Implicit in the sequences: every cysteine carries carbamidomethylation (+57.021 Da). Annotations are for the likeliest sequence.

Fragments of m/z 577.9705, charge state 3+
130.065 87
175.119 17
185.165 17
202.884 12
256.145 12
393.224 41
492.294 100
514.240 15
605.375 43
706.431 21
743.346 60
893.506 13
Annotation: y1 = 175.119, y3 = 393.224, y4 = 492.294, b5 = 514.240, y5 = 605.375, y6 = 706.431, b8 = 743.346
Peptide: TGAHFTAGPWTLVFAR - 0.90
Modified residues: none
Mass error: +0.2 ppm
Intensity explained: 68%
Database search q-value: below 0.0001
Measured neutral mass: 1730.890 Da

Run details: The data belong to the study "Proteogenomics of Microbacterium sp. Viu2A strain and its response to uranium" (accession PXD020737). The sample was taken from Microbacterium sp. Recorded for this sample: strain: Viu2A. Proteins were cut into peptides with trypsin. Tandem mass spectra were obtained on Q Exactive HF.